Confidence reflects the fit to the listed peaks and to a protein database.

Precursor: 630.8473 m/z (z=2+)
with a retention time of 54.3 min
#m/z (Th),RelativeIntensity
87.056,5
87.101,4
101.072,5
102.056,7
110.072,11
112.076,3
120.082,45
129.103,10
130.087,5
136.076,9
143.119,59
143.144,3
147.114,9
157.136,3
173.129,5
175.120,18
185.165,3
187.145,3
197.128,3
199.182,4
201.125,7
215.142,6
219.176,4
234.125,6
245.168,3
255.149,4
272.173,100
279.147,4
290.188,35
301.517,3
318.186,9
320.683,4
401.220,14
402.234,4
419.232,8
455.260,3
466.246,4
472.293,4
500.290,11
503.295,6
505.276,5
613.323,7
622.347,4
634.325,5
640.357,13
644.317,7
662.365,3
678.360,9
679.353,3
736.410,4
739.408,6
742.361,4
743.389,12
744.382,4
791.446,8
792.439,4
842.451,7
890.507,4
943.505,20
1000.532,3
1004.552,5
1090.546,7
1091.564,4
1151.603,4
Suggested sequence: [+57.0215]-LFTVVAWDPR
How sure: 70%
Other contenders: -
Peak annotations: 120.082 [immonium F]; 143.119 [a1]; 173.129 [internal TV-CO]; 175.120 [y1]; 201.125 [internal TV]; 255.149 [y2-NH3]; 272.173 [y2]; 290.188 [a2]; 318.186 [b2]; 401.220 [b3-H2O]; 419.232 [b3]; 500.290 [b4-H2O]; 644.317 [y5]; 743.389 [y6]; 842.451 [y7]; 943.505 [y8]

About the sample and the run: The sample is from Homo sapiens. Recorded for this sample: material: kidney biopsy, formalin-fixed paraffin-embedded; clinical group: focal segmental glomerulosclerosis (children). Digestion enzyme: trypsin. Spectra from Q Exactive HF, fragmentation method HCD.